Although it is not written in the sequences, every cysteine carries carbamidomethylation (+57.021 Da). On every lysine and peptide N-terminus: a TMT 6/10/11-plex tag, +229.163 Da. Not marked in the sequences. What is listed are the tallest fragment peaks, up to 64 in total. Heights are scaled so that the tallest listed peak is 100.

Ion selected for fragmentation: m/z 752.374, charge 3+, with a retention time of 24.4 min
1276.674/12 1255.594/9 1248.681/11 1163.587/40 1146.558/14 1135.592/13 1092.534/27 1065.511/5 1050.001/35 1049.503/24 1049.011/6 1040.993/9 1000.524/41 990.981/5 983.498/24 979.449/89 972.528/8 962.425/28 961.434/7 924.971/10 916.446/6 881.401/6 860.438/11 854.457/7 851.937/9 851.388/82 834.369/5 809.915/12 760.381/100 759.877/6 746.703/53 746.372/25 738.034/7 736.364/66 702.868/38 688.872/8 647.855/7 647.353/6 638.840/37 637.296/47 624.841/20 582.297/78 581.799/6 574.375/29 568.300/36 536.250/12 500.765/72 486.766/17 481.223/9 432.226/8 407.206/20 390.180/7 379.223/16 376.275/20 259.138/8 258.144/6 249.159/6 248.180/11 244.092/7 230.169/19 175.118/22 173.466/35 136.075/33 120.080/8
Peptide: LREEGGEYIQDVTEMTR - confident
Mods: only the fixed ones
Formula: C92[13C]4H156N25[15N]O34S
Share of listed intensity explained: 76%
Backbone bonds with an ion: 10 of 16
From protein: RNB domain-containing protein (CTHT_0027950, G0S7F4)
Protein positions: 1306-1322
Species: Chaetomium thermophilum
Residues the ladder does not order: L1-E4, G5-E7, M15-T16
Interpreted peaks: 136.08 (immonium Y); 175.12 (y1); 230.17 (tag ion); 244.09 (int QD); 259.14 (y2-NH3); 379.22 (b4^2); 390.18 (y3-NH3); 407.21 (y3); 481.22 (y8-H2O^2); 500.77 (b7^2); 536.25 (y4); 582.30 (b8^2); 637.30 (y5); 638.84 (b9^2); 702.87 (b10^2); 736.36 (y6); 746.37 (p-H2O^3); 746.70 (p-NH3^3); 760.38 (b11^2); 809.92 (b12^2); 834.37 (y7-NH3); 851.39 (y7); 854.46 (b6-NH3); 860.44 (b13^2); 916.45 (b14-NH3^2); 961.43 (y8-H2O); 962.43 (y8-NH3); 972.53 (a7); 979.45 (y8); 983.50 (b7-NH3); 1000.52 (b7); 1092.53 (y9); 1135.59 (a8); 1146.56 (b8-NH3); 1163.59 (b8); 1248.68 (a9); 1255.59 (y10); 1276.67 (b9)

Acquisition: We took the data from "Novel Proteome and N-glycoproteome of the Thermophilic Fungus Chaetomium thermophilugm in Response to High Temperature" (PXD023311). Organism of origin: Thermochaetoides thermophila. The sample: strain: CGMCC 3.17990; material: mycelium; medium: CCM medium; time: 3 days growth; temperature: 30, 50 and 55 °C mixed in one TMT set; fraction: 6. Cleaved with trypsin. Fragmentation by HCD; spectra measured on Q Exactive Plus.